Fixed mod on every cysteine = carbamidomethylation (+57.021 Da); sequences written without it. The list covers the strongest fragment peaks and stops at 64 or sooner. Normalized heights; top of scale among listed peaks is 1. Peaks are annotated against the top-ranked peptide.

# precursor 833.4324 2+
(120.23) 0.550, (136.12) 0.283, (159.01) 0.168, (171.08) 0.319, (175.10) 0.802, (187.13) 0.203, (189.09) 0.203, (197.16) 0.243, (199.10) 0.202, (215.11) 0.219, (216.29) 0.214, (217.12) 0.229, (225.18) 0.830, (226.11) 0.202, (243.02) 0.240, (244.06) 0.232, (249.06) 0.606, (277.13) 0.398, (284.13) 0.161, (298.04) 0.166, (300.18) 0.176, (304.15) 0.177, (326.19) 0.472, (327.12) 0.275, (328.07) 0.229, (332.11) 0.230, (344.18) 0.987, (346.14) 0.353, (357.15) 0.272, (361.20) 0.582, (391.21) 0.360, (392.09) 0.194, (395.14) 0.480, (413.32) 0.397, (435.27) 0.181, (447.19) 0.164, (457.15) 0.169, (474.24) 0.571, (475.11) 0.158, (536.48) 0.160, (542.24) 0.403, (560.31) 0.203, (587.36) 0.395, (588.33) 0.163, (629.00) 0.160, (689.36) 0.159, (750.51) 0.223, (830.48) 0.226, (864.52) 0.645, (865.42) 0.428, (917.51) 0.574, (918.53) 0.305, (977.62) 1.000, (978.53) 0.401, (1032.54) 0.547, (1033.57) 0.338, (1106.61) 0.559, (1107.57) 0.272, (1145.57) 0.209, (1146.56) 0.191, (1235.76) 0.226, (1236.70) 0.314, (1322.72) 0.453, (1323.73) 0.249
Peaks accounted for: 977.62: y7; 344.18: b3; 225.18: b2-H2O; 175.10: y1; 864.52: y6; 361.20: y2; 474.24: y3; 1106.61: y8; 326.19: b3-H2O; 1322.72: y10; 865.42: y6 iso1; 542.24: b5-H2O; 978.53: y7 iso1; 587.36: y4; 136.12: imm Y; 1107.57: y8 iso1; 1323.73: y10 iso1; 243.02: b2; 1235.76: y9; 750.51: y5; 215.11: a2; 560.31: b5; 457.15: y3-NH3; 159.01: imm W; 588.33: y4 iso1; 689.36: b6; 475.11: y3 iso1
Call: (ac)-SITSEELNYLIWR
Match confidence: very strong, 99%
Chemical formula: C76H116N18O24
Bond coverage: 11 of 12
Order not fixed by the main ion series: S1-I2

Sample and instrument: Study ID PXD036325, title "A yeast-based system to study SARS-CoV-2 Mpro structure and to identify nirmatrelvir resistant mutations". The study's record names Saccharomyces cerevisiae and Caenorhabditis elegans. Sample conditions: strain: BY4741 pdr5 deletion; material: whole-cell lysate; medium: SC-Ura with 2% galactose; time: 6 h galactose induction. MS used: Orbitrap Fusion Lumos. MS2 resolution: low (0.5 m/z tolerance).